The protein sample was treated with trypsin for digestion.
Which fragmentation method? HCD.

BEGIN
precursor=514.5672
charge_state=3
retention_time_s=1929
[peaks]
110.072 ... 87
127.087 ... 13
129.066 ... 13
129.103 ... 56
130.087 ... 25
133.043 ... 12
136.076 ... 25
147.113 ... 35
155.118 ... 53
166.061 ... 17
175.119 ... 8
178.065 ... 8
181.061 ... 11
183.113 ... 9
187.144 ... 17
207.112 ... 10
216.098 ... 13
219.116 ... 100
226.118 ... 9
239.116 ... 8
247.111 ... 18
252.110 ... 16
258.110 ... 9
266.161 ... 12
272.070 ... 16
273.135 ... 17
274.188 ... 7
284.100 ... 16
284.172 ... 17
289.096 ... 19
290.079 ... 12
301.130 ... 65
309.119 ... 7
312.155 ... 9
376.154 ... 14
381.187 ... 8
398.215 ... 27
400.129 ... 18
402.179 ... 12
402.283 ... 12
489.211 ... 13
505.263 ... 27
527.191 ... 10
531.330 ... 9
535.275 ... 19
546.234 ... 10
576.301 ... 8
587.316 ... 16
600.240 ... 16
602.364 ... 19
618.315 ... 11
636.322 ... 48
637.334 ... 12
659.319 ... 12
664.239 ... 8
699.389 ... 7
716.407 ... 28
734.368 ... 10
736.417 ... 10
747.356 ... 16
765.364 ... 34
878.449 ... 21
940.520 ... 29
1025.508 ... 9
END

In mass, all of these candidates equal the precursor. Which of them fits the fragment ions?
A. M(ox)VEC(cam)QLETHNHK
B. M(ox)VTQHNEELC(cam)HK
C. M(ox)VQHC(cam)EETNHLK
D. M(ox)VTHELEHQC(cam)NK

Answer A: M(ox)VEC(cam)QLETHNHK.

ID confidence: 99%
Annotation: 110.072 is imm(H) | 129.103 is y(1)-H2O | 130.087 is y(1)-NH3 | 133.043 is imm(C(cam)) | 147.113 is y(1) | 183.113 is b(2)-CH4SO | 219.116 is a(2) | 247.111 is b(2) | 266.161 is y(2)-H2O | 284.172 is y(2) | 312.155 is b(3)-CH4SO | 376.154 is b(3) | 381.187 is y(3)-NH3 | 398.215 is y(3) | 402.179 is int(C(cam)QL) | 535.275 is y(4) | 618.315 is y(5)-H2O | 636.322 is y(5) | 664.239 is b(5) | 747.356 is y(6)-H2O | 765.364 is y(6) | 878.449 is y(7)